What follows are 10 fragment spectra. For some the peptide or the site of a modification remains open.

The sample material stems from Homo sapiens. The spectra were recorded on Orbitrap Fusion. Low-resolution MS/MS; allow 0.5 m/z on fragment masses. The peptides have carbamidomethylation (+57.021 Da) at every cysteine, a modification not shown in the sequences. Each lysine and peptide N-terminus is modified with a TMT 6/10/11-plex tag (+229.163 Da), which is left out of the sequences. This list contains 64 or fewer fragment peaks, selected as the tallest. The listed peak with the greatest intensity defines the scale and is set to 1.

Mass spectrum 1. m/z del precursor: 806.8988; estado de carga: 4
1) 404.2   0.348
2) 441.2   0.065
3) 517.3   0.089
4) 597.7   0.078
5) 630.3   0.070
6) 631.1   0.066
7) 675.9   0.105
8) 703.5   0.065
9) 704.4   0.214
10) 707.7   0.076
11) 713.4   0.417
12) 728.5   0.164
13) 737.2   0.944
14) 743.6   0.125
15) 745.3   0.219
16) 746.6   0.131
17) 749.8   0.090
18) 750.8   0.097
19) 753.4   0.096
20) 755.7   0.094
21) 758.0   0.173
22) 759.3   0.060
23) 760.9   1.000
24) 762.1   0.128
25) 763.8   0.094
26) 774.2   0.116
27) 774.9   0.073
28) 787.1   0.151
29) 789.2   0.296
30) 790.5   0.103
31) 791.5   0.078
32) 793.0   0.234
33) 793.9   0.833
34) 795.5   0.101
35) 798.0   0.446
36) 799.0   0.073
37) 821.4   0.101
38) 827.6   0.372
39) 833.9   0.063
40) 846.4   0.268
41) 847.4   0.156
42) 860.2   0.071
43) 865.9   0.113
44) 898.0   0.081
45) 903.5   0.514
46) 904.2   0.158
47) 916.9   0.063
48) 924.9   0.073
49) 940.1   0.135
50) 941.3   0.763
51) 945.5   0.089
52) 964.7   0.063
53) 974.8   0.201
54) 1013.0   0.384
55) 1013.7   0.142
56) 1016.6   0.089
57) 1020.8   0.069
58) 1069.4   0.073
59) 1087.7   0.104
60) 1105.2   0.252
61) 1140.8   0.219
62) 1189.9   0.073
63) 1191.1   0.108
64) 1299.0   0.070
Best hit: QGSLY[Phospho]HEM[Oxidation]AIEPLDDIAAVTDILTQR
Confidence: uncertain, 60%
Competing matches: QGS[Phospho]LYHEM[Oxidation]AIEPLDDIAAVTDILTQR (outside chance, 30%)
Too few site-determining ions to place the modification firmly.
Protein: Rhotekin (RTKN, Q9BST9); Residues: 446-471; Precursor neutral mass: 3223.566 Da
Peaks accounted for (first sequence):
mz,ion
404.2,y3
517.3,y4
630.3,y5
728.5,b10++ or y6-NH3
745.3,y6
793.0,b11++
821.4,y15++
846.4,y7
847.4,y7 iso1
898.0,b13++
945.5,y8
1013.0,b15++
1016.6,y9
1087.7,y10
1105.2,b17++
1140.8,b18++
1189.9,b19++

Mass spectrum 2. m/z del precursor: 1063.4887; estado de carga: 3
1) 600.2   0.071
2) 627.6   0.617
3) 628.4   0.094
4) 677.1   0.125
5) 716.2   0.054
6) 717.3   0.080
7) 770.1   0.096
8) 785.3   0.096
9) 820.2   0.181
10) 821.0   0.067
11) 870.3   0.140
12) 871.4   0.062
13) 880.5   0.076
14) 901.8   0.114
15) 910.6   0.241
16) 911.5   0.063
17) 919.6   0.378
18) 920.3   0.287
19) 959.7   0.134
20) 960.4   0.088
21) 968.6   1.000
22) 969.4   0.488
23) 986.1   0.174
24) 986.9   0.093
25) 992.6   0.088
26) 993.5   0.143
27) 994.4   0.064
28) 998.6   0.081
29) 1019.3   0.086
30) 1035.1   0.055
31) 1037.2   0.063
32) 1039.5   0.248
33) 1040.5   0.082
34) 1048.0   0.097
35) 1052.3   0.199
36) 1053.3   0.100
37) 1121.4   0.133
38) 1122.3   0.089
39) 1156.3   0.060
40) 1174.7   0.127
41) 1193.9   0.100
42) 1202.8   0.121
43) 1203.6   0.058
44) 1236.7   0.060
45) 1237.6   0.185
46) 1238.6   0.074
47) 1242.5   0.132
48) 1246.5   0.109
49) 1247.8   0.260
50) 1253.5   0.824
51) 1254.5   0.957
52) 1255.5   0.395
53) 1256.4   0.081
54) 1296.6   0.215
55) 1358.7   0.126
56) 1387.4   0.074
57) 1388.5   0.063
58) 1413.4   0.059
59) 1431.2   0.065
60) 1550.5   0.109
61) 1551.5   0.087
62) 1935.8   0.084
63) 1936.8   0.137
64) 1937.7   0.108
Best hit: no peptide assigned
Precursor neutral mass: 3187.444 Da

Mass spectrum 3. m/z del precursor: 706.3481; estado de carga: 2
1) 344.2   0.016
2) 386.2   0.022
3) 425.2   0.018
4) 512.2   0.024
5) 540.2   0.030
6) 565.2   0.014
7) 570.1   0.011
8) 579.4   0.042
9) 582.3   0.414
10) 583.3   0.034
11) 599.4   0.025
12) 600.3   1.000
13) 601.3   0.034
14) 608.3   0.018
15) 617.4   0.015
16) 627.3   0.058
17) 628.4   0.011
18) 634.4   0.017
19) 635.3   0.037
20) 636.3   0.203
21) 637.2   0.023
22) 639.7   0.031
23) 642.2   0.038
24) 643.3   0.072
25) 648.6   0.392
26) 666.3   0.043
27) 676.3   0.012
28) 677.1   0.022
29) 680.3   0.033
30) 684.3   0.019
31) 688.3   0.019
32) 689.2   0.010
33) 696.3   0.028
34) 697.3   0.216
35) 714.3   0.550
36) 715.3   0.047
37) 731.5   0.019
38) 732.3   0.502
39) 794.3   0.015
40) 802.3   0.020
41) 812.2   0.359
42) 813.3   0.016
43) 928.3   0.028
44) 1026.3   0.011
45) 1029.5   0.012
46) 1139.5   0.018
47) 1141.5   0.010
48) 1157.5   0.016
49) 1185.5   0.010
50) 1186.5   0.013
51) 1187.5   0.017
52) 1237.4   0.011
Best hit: RGS[Phospho]SDPTVQR
Confidence: probable, 85%
Competing matches: RGSS[Phospho]DPTVQR (outside chance, 10%)
Too few site-determining ions to place the modification firmly.
Precursor mass error: -0.2 ppm; Protein: Protein CLEC16A (CLEC16A, Q2KHT3); Residues: 861-870; Precursor neutral mass: 1410.682 Da
Peaks accounted for (first sequence):
mz,ion
386.2,b1
512.2,b3-H3PO4
582.3,a3
599.4,b4-H3PO4
600.3,y5
601.3,y5 iso1
680.3,b4-NH3
714.3,b5-H3PO4
802.3,y7
812.2,b5
813.3,b5 iso1
928.3,y9-H3PO4
1139.5,b9-H3PO4

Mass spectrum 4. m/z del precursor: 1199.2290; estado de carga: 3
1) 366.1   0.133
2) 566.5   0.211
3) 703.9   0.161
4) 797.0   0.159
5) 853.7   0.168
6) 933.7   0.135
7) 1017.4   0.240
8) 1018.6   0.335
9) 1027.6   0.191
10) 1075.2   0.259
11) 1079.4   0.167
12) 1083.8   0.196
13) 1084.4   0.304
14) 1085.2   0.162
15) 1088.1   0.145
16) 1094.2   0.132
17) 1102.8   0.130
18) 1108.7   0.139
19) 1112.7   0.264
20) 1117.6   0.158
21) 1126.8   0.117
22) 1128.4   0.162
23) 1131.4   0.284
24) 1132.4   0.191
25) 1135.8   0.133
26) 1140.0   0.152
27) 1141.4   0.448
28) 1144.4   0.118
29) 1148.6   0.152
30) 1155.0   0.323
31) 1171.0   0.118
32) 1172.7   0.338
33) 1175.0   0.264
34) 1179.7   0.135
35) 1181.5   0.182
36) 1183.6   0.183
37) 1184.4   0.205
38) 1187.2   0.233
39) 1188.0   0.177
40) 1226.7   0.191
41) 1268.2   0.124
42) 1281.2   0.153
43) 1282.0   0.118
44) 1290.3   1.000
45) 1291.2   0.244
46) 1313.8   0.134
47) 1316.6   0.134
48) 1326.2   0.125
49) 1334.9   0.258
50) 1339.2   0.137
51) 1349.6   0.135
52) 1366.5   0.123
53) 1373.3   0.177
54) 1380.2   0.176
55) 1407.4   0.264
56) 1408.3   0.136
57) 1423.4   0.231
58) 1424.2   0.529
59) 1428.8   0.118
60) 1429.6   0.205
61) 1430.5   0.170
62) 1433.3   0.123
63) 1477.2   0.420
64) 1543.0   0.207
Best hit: not identified
Precursor neutral mass: 3594.665 Da

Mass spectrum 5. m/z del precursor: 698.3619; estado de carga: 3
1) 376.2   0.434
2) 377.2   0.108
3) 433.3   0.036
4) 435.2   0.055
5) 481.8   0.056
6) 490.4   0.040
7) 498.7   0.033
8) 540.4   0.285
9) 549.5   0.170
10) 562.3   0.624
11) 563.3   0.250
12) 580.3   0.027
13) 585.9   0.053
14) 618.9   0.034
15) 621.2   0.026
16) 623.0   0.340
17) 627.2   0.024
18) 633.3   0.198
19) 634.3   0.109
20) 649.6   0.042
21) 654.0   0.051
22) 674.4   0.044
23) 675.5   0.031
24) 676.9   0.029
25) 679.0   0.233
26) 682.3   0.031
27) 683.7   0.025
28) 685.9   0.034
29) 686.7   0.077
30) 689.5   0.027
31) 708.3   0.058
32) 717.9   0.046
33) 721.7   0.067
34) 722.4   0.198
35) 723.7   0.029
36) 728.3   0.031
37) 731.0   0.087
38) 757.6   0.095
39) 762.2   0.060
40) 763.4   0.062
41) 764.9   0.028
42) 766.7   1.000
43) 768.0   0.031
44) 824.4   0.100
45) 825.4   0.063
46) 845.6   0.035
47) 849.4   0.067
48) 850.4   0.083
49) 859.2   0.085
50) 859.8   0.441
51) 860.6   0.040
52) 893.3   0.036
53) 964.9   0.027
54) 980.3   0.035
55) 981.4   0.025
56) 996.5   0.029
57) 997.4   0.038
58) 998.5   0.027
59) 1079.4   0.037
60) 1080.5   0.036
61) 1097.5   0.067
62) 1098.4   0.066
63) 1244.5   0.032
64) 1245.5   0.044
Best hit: SQS[Phospho]IVSSVFSEAWK
Confidence: uncertain, 60%
Competing matches: S[Phospho]QSIVSSVFSEAWK (outside chance, 30%); SQSIVS[Phospho]SVFSEAWK (outside chance, 5%)
Too few site-determining ions to place the modification firmly.
Protein: Ras-associated and pleckstrin homology domains-containing protein 1 (RAPH1, Q70E73); Residues: 569-582; Precursor neutral mass: 2092.064 Da
Peaks accounted for (first sequence):
mz,ion
376.2,y1
377.2,y1 iso1
498.7,y6++
540.4,b8-H2O++
549.5,b8++
562.3,y2
563.3,y2 iso1
623.0,b9++
633.3,y3
634.3,y3 iso1
708.3,b4-NH3
731.0,b11++
757.6,b12-H2O++
766.7,b12++
824.4,b5
825.4,b5 iso1
849.4,y5
850.4,b13-H2O++
859.8,b13++
893.3,b6-H2O
996.5,y6
1079.4,b8-H2O
1097.5,b8
1244.5,b9

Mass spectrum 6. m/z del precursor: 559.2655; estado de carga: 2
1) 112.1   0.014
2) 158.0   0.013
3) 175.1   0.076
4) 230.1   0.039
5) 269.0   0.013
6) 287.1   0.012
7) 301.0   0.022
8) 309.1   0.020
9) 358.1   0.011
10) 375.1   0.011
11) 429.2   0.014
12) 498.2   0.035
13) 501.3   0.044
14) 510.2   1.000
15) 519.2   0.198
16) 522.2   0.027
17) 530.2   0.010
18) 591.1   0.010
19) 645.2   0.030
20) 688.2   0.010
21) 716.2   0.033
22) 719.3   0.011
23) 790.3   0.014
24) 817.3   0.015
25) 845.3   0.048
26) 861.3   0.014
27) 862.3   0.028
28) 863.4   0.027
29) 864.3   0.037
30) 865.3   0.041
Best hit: AQS[Phospho]FAER
Confidence: secure, 99%
Precursor mass error: -0.3 ppm; Protein: Phosphoribosyl pyrophosphate synthase-associated protein 2 (PRPSAP2, O60256); Residues: 196-202; Precursor neutral mass: 1116.516 Da
Peaks accounted for:
mz,ion
175.1,y1
301.0,b1
498.2,b3-H3PO4
510.2,precursor-H3PO4++
522.2,y4
591.1,y5-H3PO4
645.2,b4-H3PO4
716.2,b5-H3PO4
719.3,y6-H3PO4
845.3,b6-H3PO4

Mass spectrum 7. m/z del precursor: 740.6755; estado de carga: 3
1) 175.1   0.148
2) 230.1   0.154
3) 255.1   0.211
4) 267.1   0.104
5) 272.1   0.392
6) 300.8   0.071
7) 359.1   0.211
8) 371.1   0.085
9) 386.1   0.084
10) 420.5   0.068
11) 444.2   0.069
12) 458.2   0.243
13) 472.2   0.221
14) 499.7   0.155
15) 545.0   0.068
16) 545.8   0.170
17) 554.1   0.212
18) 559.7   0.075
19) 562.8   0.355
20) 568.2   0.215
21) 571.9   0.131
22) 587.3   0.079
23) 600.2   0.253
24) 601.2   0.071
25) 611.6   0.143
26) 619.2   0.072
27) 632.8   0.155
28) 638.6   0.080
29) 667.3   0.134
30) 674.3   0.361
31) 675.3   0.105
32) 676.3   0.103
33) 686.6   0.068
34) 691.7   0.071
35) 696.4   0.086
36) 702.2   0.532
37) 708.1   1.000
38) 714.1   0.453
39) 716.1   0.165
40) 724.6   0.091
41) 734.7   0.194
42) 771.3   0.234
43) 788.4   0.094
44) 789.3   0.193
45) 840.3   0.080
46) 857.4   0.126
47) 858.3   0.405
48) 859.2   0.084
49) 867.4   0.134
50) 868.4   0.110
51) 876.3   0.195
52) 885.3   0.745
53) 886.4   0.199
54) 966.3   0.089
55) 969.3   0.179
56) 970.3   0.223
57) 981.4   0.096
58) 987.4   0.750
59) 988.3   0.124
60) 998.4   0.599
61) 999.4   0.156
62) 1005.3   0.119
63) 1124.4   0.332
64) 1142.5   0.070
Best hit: EIQNGNLHES[Phospho]DSESVPR
Confidence: secure, 99%
Precursor mass error: -0.5 ppm; Protein: Kinectin (KTN1, Q86UP2); Residues: 66-82; Precursor neutral mass: 2219.005 Da
Peaks accounted for:
mz,ion
175.1,y1
255.1,y2-NH3
272.1,y2
300.8,b3++
359.1,b1
371.1,y3
444.2,a2
458.2,y4
472.2,b2
562.8,y10-H3PO4++
568.2,b8++
587.3,y5
600.2,b3
601.2,b3 iso1
611.6,y10++
619.2,y11-H3PO4++
632.8,b9++
667.3,b10-H3PO4++
674.3,y6
675.3,y6 iso1
696.4,b4-H2O
708.1,precursor-H3PO4+++
716.1,b10++ or y12-H2O++
734.7,precursor-H2O+++
771.3,b5
789.3,y7
857.4,a6
858.3,y8-H3PO4
859.2,y8-H3PO4 iso1
867.4,b6-H2O
876.3,b14-H3PO4++
885.3,b6
886.4,b6 iso1
966.3,b15-NH3++ or b15-H2O++
981.4,b7-NH3
987.4,y9-H3PO4
988.3,y9-H3PO4 iso1
998.4,b7
999.4,b7 iso1
1124.4,y10-H3PO4

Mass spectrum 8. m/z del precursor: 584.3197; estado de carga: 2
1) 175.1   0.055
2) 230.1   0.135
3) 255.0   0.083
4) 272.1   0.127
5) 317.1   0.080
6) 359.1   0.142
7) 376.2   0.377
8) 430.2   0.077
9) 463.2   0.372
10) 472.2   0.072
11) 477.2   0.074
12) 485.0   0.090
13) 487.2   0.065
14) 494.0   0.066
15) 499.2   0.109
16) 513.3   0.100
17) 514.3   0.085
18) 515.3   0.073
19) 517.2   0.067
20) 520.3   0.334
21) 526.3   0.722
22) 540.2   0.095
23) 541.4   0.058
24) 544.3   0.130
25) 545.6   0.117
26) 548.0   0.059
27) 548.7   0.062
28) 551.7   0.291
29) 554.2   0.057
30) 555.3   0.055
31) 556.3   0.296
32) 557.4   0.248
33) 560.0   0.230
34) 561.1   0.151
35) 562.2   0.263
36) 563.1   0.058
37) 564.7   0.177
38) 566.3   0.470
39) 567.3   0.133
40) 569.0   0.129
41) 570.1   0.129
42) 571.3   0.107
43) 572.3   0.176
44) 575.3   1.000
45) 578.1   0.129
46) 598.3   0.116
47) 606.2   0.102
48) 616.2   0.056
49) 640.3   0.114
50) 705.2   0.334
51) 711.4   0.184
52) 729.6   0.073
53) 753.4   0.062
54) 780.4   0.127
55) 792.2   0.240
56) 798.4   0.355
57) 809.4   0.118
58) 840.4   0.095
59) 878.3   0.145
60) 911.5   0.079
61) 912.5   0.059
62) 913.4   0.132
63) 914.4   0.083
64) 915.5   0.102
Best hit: SLS[Phospho]VLSPR
Confidence: probable, 90%
Competing matches: SLSVLS[Phospho]PR (outside chance, 10%)
Too few site-determining ions to place the modification firmly.
Precursor mass error: -1.3 ppm; Protein: Smoothelin (SMTN, P53814); Residues: 299-306; Precursor neutral mass: 1166.625 Da
Peaks accounted for (first sequence):
mz,ion
175.1,y1
272.1,y2
317.1,b1
359.1,y3
430.2,b2
472.2,y4
499.2,b3-H3PO4
554.2,y5-NH3
575.3,precursor-H2O++
598.3,b4-H3PO4
640.3,y6-H3PO4
711.4,b5-H3PO4
753.4,y7-H3PO4
798.4,b6-H3PO4
809.4,b5
878.3,b6-H2O

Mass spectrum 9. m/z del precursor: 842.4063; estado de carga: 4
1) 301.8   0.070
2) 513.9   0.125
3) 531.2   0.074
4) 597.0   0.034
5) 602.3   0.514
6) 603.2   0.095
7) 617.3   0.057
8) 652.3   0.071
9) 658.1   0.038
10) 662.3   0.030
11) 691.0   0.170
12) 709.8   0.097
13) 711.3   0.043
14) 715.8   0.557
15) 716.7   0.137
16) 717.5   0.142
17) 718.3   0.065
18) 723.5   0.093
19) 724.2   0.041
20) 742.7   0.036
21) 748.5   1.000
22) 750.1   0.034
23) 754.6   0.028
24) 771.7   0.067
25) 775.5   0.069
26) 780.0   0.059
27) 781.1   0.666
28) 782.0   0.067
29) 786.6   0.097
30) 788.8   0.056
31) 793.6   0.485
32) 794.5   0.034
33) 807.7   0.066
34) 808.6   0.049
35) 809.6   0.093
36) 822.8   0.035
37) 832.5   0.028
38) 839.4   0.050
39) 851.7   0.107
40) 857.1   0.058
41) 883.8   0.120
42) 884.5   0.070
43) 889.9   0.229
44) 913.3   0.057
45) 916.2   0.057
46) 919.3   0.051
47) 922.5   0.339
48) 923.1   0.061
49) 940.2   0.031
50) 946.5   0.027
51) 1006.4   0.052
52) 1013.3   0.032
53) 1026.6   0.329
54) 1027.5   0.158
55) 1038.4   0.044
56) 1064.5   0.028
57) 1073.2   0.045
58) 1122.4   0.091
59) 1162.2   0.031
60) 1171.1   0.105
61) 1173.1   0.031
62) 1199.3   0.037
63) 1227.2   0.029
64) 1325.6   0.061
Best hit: EGDSEKES[Phospho]EKS[Phospho]DGDPIVDPEK
Confidence: favoured, 65%
Competing matches: EGDS[Phospho]EKESEKS[Phospho]DGDPIVDPEK (outside chance, 20%); EGDS[Phospho]EKES[Phospho]EKSDGDPIVDPEK (outside chance, 10%)
Too few site-determining ions to place the modification firmly.
Protein: SWI/SNF complex subunit SMARCC2 (SMARCC2, Q8TAQ2); Residues: 803-823; Precursor neutral mass: 3365.596 Da
Peaks accounted for (first sequence):
mz,ion
301.8,y3++
513.9,y7++
531.2,b3
602.3,y3
603.2,y3 iso1
617.3,b7++
717.5,y4
718.3,y4 iso1
748.5,b14-H3PO4+++
781.1,b14+++ or b15-H3PO4+++
889.9,b18-H3PO4+++
922.5,b18+++ or b19-H3PO4+++
1026.6,y7
1064.5,b13-H3PO4++
1122.4,b14-H3PO4++
1171.1,b14++
1227.2,b16-H3PO4++
1325.6,b17++

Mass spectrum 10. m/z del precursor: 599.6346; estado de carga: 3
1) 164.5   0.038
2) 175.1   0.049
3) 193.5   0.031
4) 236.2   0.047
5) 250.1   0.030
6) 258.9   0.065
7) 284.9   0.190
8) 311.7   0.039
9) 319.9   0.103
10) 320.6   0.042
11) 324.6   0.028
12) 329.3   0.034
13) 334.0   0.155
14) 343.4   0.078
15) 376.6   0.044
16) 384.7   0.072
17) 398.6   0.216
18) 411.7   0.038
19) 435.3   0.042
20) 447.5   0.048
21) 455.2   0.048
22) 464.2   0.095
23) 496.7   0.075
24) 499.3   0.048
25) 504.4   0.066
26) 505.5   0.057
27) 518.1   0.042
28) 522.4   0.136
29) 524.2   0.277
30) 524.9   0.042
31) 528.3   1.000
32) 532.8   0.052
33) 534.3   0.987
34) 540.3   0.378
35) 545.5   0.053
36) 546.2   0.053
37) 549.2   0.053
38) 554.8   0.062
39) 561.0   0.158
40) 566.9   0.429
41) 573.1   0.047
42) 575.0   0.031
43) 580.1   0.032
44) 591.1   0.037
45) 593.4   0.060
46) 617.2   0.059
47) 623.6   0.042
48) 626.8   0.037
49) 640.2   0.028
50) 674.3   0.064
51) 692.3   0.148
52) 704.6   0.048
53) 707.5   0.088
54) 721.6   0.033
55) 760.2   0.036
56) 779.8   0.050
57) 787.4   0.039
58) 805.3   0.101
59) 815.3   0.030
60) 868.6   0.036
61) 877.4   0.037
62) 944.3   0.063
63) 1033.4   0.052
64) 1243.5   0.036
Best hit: RLS[Phospho]VELTS[Phospho]SLFR
Confidence: uncertain, 60%
Competing matches: RLS[Phospho]VELTSS[Phospho]LFR (outside chance, 35%)
Too few site-determining ions to place the modification firmly.
Protein: Catenin beta-1 (CTNNB1, P35222); Residues: 673-684; Precursor neutral mass: 1795.882 Da
Peaks accounted for (first sequence):
mz,ion
175.1,y1
284.9,b3-H3PO4++
334.0,b3++ or b4-H3PO4++
398.6,b5-H3PO4++
435.3,y3
455.2,b6-H3PO4++
499.3,b2
522.4,y4
554.8,b7++
566.9,precursor-H3PO4+++
692.3,y6-H3PO4
805.3,y7-H3PO4
877.4,b5-NH3